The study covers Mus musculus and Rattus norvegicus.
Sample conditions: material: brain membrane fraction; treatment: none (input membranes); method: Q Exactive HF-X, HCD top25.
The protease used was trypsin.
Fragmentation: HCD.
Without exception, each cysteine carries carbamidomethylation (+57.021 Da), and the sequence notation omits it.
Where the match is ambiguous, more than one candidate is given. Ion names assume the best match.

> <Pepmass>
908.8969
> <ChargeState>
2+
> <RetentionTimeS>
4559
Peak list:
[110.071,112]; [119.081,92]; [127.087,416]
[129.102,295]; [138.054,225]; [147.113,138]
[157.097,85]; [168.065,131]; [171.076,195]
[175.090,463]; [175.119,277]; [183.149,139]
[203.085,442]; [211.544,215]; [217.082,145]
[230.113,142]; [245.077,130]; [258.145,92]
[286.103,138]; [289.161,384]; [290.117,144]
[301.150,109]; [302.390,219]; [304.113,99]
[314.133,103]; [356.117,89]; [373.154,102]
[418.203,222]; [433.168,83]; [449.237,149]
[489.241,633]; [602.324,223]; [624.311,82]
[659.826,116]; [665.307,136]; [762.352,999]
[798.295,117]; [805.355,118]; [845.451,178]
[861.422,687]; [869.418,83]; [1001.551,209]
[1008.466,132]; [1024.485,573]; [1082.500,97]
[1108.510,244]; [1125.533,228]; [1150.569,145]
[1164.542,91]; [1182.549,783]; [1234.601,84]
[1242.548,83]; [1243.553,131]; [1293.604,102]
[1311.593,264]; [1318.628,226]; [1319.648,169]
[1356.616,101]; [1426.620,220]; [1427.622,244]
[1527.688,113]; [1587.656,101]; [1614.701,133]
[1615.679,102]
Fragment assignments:
175.090  a2
175.119  y1
203.085  b2
217.082  int(TD)
245.077  int(DE)
286.103  int(STD-H2O)
289.161  y2
290.117  b3
304.113  int(STD)
373.154  b4-H2O
418.203  y3
489.241  y4
602.324  y5
762.352  y6
861.422  y7
1024.485  y8
1108.510  y9-NH3
1125.533  y9
1164.542  y10-H2O
1182.549  y10
1311.593  y11
1426.620  y12
1427.622  y12 isotope
1527.688  y13
1614.701  y14
1615.679  y14 isotope
Ranking: {"AMSTDEGTYVCIAENR": "99%"}
Mods: only the fixed ones
Molecular formula: C73H117N21O29S2
Calculated monoisotopic mass: 1815.7767 Da
Precursor mass error: +1.4 ppm
Explained intensity: 60%
Backbone bonds with an ion: 14 of 15
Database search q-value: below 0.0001
From protein: Roundabout homolog 2 (Robo2, Q7TPD3)
Species: Mus musculus
Precursor neutral mass: 1815.779 Da
Residues whose order the peaks leave open: A1-M2
Further peaks fit a co-eluting peptide: VGTPTDIHSEKELPITNDITDSSQK/3 at m/z 909.12, with y1 147.113, b2 157.097, b3 258.145, y4 449.237, y6 665.307, y12 1318.628